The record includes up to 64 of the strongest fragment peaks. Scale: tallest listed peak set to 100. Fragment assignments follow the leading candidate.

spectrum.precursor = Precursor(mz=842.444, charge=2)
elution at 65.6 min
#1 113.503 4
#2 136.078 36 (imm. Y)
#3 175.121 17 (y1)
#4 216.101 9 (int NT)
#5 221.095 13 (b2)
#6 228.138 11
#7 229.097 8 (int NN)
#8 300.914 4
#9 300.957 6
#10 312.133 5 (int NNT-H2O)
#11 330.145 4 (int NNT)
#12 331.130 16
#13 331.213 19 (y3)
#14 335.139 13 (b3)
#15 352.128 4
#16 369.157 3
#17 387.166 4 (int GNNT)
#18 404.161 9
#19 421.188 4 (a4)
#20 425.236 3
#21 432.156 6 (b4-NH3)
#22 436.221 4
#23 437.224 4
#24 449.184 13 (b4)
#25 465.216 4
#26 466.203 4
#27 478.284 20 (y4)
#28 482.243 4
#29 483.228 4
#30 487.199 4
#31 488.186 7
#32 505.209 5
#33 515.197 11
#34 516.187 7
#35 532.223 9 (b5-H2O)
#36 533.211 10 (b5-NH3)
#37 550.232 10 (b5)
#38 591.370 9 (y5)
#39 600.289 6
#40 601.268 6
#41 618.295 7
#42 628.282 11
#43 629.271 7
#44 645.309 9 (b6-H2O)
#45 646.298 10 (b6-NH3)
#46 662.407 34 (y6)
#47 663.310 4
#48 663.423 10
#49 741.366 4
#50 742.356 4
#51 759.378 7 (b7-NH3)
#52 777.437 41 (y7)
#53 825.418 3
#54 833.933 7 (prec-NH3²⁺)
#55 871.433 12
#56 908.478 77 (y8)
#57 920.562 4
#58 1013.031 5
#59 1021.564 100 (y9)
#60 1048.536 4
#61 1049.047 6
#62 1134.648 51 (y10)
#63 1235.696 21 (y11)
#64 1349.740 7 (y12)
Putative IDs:
1. YGNNTLLMDALFGVR | 99%
Modifications: none; Chemical formula: C75H118N20O22S; Monoisotopic mass: 1682.8450 Da; Cleavages seen: 12 of 14; Order taken from the database: Y1-G2, G13-V14

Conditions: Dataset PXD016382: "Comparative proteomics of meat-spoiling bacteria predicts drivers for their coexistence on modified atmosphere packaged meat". The sample: material: bacterial cells; medium: meat simulation medium; time: exponential growth phase. The proteins underwent trypsin digestion. The measurements used Q Exactive HF-X as the mass spectrometer and HCD for fragmentation.